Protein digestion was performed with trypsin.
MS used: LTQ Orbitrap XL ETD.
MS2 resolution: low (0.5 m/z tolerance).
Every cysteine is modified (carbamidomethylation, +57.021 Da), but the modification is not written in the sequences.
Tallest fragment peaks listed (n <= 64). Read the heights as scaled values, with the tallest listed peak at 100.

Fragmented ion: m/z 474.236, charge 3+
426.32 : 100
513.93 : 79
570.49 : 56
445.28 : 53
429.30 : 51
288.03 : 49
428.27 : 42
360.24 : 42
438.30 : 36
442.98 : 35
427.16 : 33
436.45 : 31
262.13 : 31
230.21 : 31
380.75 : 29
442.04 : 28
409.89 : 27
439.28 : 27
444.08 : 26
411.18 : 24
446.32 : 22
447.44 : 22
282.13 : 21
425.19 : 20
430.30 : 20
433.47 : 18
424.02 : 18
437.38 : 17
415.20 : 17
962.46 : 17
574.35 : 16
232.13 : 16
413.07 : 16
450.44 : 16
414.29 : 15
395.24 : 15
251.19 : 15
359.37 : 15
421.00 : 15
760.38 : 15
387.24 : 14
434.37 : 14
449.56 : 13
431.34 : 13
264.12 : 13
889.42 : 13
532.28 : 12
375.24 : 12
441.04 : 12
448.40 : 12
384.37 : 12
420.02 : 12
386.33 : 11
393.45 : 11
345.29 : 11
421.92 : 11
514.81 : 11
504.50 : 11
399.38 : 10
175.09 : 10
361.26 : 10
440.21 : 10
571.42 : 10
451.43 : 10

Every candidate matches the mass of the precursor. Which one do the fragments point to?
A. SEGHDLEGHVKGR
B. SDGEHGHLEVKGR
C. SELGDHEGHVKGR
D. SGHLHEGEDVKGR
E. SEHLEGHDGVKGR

D (SGHLHEGEDVKGR).

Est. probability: 99%
Fragment annotation: y11+++ at 426.32, y9++ at 513.93, y10++ at 570.49, y8++ at 445.28, y3 at 360.24, y4++ at 230.21, y7++ or y10+++ at 380.75, b3 at 282.13, b9 at 962.46, y5 at 574.35, y2 at 232.13, b4 at 395.24, y7 at 760.38, b3-H2O at 264.12, y8 at 889.42, b5 at 532.28, y1 at 175.09, y3 isotope at 361.26